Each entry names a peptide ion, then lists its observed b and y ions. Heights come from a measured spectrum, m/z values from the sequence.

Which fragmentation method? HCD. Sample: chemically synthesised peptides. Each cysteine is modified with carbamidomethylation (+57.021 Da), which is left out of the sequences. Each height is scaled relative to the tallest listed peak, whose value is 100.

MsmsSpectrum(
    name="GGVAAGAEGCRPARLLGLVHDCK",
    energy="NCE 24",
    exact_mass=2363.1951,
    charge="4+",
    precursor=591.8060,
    x=[717.702, 694.023, 670.344, 214.119, 285.156, 356.193, 307.143, 651.337, 712.365, 750.725, 686.694, 584.643, 627.658, 413.214, 422.170, 147.113, 115.050, 797.418, 565.636],
    height=[100, 81, 68, 20, 11, 8, 6, 6, 4, 3, 2, 2, 2, 1, 1, 1, 1, 1, 1],
    assignment=["y(20)+++", "y(19)+++", "y(18)+++", "b(3)", "b(4)", "b(5)", "y(2)", "y(17)+++", "b(15)++", "y(21)+++", "b(21)+++", "y(15)+++", "y(16)+++", "b(6)", "y(3)", "y(1)", "b(2)", "b(17)++", "y(14)+++"]
)

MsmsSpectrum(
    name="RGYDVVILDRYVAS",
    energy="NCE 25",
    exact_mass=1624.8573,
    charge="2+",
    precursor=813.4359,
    x=[492.220, 595.320, 1134.652, 1031.552, 760.915, 594.330, 725.396, 803.441, 675.862, 1469.763, 690.357, 591.289, 1035.583, 214.130],
    height=[100, 59, 56, 45, 42, 28, 15, 9, 9, 6, 5, 4, 3, 3],
    assignment=["b(4)", "y(5)", "y(10)", "b(9)", "b(13)++", "b(10)++", "b(12)++", "b(7)", "b(11)++", "y(13)", "b(6)", "b(5)", "y(9)", "b(2)"]
)

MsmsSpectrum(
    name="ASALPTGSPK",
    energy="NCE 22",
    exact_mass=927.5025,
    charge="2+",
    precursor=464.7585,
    x=[586.320, 343.198, 230.114, 770.441, 293.663, 159.076, 699.404, 350.205, 429.240, 244.166, 385.724, 489.267, 857.473, 388.219, 685.352, 147.113, 541.298, 440.250, 331.198],
    height=[100, 25, 17, 14, 10, 10, 9, 5, 3, 2, 2, 2, 2, 1, 1, 1, 1, 1, 1],
    assignment=["y(6)", "b(4)", "b(3)", "y(8)", "y(6)++", "b(2)", "y(7)", "y(7)++", "y(9)++", "y(2)", "y(8)++", "y(5)", "y(9)", "y(4)", "b(8)", "y(1)", "b(6)", "b(5)", "y(3)"]
)

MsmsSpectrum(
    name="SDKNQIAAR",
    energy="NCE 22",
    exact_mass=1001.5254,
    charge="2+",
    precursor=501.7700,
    x=[400.741, 672.379, 558.336, 458.254, 686.347, 430.277, 317.193, 331.161, 175.119, 573.263, 828.421, 757.384, 203.066],
    height=[100, 83, 21, 20, 20, 19, 14, 12, 10, 8, 8, 6, 5],
    assignment=["y(7)++", "y(6)", "y(5)", "y(8)++", "b(6)", "y(4)", "y(3)", "b(3)", "y(1)", "b(5)", "b(8)", "b(7)", "b(2)"]
)

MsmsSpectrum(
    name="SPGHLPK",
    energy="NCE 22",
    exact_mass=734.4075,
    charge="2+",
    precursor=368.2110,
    x=[324.695, 551.330, 244.166, 492.257, 185.092, 276.169, 357.250, 648.383, 147.113, 379.172, 589.309, 494.309, 242.114, 247.658, 295.158],
    height=[100, 37, 28, 21, 12, 11, 8, 8, 8, 7, 6, 5, 2, 2, 1],
    assignment=["y(6)++", "y(5)", "y(2)", "b(5)", "b(2)", "y(5)++", "y(3)", "y(6)", "y(1)", "b(4)", "b(6)", "y(4)", "b(3)", "y(4)++", "b(6)++"]
)

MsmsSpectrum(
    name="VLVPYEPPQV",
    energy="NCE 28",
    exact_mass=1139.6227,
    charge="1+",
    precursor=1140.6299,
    x=[440.250, 829.409, 343.198, 701.387, 569.293, 928.477, 213.160, 246.145, 409.281, 798.440, 312.228, 1023.551, 572.344, 895.492],
    height=[100, 22, 7, 5, 3, 2, 1, 1, 1, 1, 1, 1, 1, 1],
    assignment=["y(4)", "y(7)", "y(3)", "b(6)", "y(5)", "y(8)", "b(2)", "y(2)", "b(4)", "b(7)", "b(3)", "b(9)", "b(5)", "b(8)"]
)

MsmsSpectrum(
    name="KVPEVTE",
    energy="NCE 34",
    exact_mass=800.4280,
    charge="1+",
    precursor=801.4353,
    x=[574.272, 249.108, 348.177, 148.060, 553.334, 673.340, 454.266, 477.219, 228.171, 654.382, 325.223],
    height=[100, 17, 17, 6, 6, 5, 4, 3, 3, 2, 1],
    assignment=["y(5)", "y(2)", "y(3)", "y(1)", "b(5)", "y(6)", "b(4)", "y(4)", "b(2)", "b(6)", "b(3)"]
)

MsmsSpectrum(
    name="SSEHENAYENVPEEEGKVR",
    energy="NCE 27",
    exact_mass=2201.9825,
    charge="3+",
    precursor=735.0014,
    x=[943.484, 472.246, 1161.444, 581.226, 1260.513, 630.760, 1047.401, 755.295, 918.359, 524.204, 846.432, 717.389, 521.780, 588.346, 459.304, 459.683, 570.215, 684.258, 1042.553, 881.916, 817.394, 1156.596, 578.801, 175.119, 441.173, 950.445, 643.323, 274.187, 724.854, 359.198, 1014.943, 1014.966, 1285.638, 760.373, 378.151, 679.286, 402.282, 423.719, 175.071, 965.409, 1486.608, 294.677],
    height=[100, 72, 26, 25, 17, 16, 12, 12, 10, 10, 6, 6, 5, 3, 3, 3, 3, 3, 3, 2, 2, 2, 2, 2, 2, 2, 2, 1, 1, 1, 1, 1, 1, 1, 1, 1, 1, 1, 1, 1, 1, 1],
    assignment=["y(8)", "y(8)++", "b(10)", "b(10)++", "b(11)", "b(11)++", "b(9)", "b(7)", "b(8)", "b(9)++", "y(7)", "y(6)", "y(9)++", "y(5)", "y(4)", "b(8)++", "b(5)", "b(6)", "y(9)", "y(15)++", "y(14)++", "y(10)", "y(10)++", "y(1)", "b(4)", "y(16)++", "y(11)++", "y(2)", "y(12)++", "y(6)++", "b(18)++", "y(17)++", "y(11)", "y(13)++", "b(7)++", "b(12)++", "y(3)", "y(7)++", "b(2)", "b(17)++", "b(13)", "y(5)++"]
)

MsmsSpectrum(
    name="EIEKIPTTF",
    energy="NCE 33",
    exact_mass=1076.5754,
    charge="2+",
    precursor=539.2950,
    x=[166.086, 465.234, 267.134, 613.356, 835.456, 578.318, 243.134, 706.413, 500.271, 372.177, 368.182, 811.456, 912.504, 710.408, 456.755, 948.540],
    height=[100, 62, 60, 18, 14, 11, 10, 7, 6, 5, 5, 3, 3, 2, 2, 1],
    assignment=["y(1)", "y(4)", "y(2)", "b(5)", "y(7)", "y(5)", "b(2)", "y(6)", "b(4)", "b(3)", "y(3)", "b(7)", "b(8)", "b(6)", "b(8)++", "y(8)"]
)

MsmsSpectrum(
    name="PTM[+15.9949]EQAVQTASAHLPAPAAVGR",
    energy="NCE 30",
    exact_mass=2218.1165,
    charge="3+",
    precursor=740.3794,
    x=[738.426, 741.356, 684.814, 808.947, 851.510, 199.108, 1011.015, 773.428, 937.498, 872.976, 570.336, 723.894, 475.186, 659.865, 988.569, 346.143, 175.119, 603.244, 494.788, 232.140],
    height=[100, 59, 25, 12, 12, 9, 8, 8, 8, 8, 6, 5, 5, 5, 5, 5, 4, 4, 4, 3],
    assignment=["y(8)", "b(14)++", "b(13)++", "y(17)++", "y(9)", "b(2)", "y(20)++", "y(16)++", "y(19)++", "y(18)++", "y(6)", "y(15)++", "b(4)", "y(14)++", "y(10)", "b(3)", "y(1)", "b(5)", "y(10)++", "y(2)"]
)